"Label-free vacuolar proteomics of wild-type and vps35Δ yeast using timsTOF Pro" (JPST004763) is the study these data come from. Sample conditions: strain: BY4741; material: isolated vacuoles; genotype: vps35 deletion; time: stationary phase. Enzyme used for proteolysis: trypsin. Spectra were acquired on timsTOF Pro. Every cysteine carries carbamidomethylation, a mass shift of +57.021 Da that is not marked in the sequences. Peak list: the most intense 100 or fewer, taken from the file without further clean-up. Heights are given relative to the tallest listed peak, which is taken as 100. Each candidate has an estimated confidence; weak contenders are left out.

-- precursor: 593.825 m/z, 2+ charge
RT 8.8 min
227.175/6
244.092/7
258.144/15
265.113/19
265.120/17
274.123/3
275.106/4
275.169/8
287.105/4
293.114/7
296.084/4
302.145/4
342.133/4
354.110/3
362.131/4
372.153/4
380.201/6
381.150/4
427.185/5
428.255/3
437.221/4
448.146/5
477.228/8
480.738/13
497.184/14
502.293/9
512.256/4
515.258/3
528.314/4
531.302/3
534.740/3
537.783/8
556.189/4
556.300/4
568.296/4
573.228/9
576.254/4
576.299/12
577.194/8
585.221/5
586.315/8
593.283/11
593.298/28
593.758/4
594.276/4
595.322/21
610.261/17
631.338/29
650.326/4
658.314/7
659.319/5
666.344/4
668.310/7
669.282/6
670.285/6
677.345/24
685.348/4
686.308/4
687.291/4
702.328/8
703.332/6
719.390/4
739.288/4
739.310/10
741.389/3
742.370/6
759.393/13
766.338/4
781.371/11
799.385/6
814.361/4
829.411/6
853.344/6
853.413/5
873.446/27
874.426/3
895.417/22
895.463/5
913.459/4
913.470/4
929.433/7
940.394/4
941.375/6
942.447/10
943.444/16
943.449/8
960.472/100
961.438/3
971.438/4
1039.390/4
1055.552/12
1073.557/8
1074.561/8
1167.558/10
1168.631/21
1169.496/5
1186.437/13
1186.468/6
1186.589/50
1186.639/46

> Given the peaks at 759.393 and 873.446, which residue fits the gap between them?
The observed gap, 114.053, agrees with the residue mass of asparagine (N), 114.043.

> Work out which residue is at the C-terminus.
The residue is lysine (K).

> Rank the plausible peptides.
ILSNQENIQK (prob. 99%)

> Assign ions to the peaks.
227.175: b2; 258.144: y2-NH3; 275.169: y2; 380.201: y6^2; 428.255: b4; 437.221: y7^2; 480.738: y8^2; 502.293: y4; 528.314: a5; 556.300: b5; 631.338: y5; 668.310: b6-NH3; 685.348: b6; 741.389: y6-H2O; 742.370: y6-NH3; 759.393: y6; 781.371: b7-H2O; 799.385: b7; 873.446: y7; 895.463: b8-NH3; 942.447: y8-H2O; 943.444: y8-NH3; 943.449: y8-H2O iso1; 960.472: y8; 1055.552: y9-H2O; 1073.557: y9; 1074.561: y9 iso1; 1186.639: prec

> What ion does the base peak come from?
m/z 960.472 is identified as y8, representing the last 8 residues (SNQENIQK), charge 1+.

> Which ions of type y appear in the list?
y2, y4, y5, y6, y7, y8 and y9.

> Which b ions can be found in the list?
b2, b4, b5, b6 and b7.

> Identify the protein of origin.
Protein PTI1 (PTI1, P39927), residues 210 to 219.